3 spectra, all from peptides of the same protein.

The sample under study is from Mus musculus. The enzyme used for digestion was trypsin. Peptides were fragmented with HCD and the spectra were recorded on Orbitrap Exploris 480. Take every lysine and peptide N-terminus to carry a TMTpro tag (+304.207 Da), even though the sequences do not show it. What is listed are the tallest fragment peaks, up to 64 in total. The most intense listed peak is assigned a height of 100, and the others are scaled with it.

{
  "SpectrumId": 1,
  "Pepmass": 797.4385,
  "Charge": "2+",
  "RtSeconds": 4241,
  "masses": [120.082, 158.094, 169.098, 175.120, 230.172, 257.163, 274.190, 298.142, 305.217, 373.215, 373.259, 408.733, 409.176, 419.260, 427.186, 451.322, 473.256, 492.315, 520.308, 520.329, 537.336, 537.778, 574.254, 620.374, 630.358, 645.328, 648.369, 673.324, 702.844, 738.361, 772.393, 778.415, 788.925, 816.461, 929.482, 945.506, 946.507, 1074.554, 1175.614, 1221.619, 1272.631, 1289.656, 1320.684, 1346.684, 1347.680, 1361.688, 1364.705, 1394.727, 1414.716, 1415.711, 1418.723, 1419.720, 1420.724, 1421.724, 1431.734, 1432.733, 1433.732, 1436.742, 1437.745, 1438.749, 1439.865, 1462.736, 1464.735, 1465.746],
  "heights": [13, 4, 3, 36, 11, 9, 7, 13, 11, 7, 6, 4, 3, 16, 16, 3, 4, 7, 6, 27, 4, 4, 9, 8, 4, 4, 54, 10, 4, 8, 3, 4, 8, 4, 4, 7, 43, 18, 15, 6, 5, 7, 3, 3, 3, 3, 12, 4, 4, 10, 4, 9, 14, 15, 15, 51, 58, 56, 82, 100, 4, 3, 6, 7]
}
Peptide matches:
1. NTQPAEEFVVR (0.99)
Peak identities:
648.37  b3+
946.51  y8+
175.12  y1+
520.33  y4+
1074.55  b7+
419.26  b1+
427.19  PAEE internal
1175.61  y10+
120.08  imm. F
298.14  PAE internal
305.22  cleaved tag
673.32  PAEEFV internal
257.16  y2-NH3+
574.25  PAEEF internal
620.37  a3+
788.93  precursor-NH3++
945.51  b6+
492.32  a2+
274.19  y2+
520.31  b2+
1221.62  b8+
373.26  y3+
816.46  b5+
778.42  y6+
630.36  b3-H2O+
158.09  y1-NH3+
929.48  y8-NH3+
1320.68  b9+

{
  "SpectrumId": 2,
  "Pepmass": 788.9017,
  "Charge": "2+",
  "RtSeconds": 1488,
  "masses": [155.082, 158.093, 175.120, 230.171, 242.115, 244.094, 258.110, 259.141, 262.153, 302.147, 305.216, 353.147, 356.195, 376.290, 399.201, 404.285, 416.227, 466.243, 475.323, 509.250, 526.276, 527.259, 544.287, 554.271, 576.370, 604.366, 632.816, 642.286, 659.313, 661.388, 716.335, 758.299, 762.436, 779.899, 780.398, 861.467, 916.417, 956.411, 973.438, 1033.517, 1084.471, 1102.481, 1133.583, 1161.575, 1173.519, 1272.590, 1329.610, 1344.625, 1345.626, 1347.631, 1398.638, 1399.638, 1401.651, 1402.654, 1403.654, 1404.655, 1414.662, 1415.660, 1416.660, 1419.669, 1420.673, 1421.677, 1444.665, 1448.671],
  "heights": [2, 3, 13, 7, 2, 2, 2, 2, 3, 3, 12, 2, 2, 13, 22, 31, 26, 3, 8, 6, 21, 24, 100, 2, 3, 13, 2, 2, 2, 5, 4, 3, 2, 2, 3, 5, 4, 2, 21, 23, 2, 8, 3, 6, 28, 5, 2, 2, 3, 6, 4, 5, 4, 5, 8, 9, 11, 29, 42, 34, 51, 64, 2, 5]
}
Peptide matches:
1. VAEGEAGDQPGSR (0.99)
Peak identities:
544.29  y5+
404.29  b1+
1173.52  y12+
416.23  y4+
527.26  y5-NH3+
1033.52  b8+
399.20  y4-NH3+
526.28  y5-H2O+
973.44  y10+
175.12  y1+
376.29  a1+
604.37  b3+
305.22  cleaved tag
475.32  b2+
1102.48  y11+
1161.58  b9+
861.47  b6+
661.39  b4+
716.34  y7+
916.42  y9+
780.40  precursor-H2O++ isotope
576.37  a3+
158.09  y1-NH3+
302.15  y3-NH3+
1133.58  a9+
262.15  y2+
1084.47  y11-H2O+
779.90  precursor-H2O++
155.08  PG internal
244.09  DQ internal
659.31  y6+
258.11  AEG internal
642.29  y6-NH3+
242.12  PGS internal
956.41  y10-NH3+

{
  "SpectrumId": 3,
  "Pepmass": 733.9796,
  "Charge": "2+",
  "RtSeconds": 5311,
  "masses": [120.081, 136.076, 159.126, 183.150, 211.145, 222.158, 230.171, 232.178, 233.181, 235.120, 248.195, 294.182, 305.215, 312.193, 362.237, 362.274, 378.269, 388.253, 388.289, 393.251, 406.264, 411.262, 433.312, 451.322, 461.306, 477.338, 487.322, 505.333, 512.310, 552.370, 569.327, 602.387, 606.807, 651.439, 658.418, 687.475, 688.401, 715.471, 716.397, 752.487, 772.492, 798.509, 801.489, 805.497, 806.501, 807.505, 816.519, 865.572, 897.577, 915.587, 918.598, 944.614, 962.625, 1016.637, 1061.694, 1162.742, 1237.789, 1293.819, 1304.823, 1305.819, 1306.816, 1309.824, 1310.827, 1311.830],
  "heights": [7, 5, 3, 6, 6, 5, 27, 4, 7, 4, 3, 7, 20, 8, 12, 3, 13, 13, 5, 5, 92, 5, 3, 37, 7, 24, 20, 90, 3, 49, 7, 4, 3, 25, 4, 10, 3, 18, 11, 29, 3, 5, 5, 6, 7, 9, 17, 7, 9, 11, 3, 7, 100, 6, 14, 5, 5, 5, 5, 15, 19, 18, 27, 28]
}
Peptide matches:
1. TVPLTVTK (0.99)
Peak identities:
962.63  y6+
406.26  b1+
505.33  b2+
552.37  y2+
451.32  y1+
752.49  y4+
651.44  y3+
477.34  a2+
305.22  cleaved tag
487.32  b2-H2O+
715.47  b4+
816.52  b5+
1061.69  y7+
378.27  a1+
915.59  b6+
687.48  a4+
897.58  b6-H2O+
312.19  PLT internal
944.61  y6-H2O+
865.57  y5+
294.18  PLT-H2O internal
211.15  PL internal
1016.64  b7+
183.15  PL-CO internal
798.51  b5-H2O+
411.26  VPLT internal
602.39  b3+
512.31  PLTVT internal
433.31  y1-H2O+

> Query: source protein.
Target of EGR1 protein 1 (Toe1, Q9D2E2).

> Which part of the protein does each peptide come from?
NTQPAEEFVVR (23-33), VAEGEAGDQPGSR (385-397), TVPLTVTK (483-490).

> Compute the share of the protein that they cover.
32 of 511 residues; coverage 6%.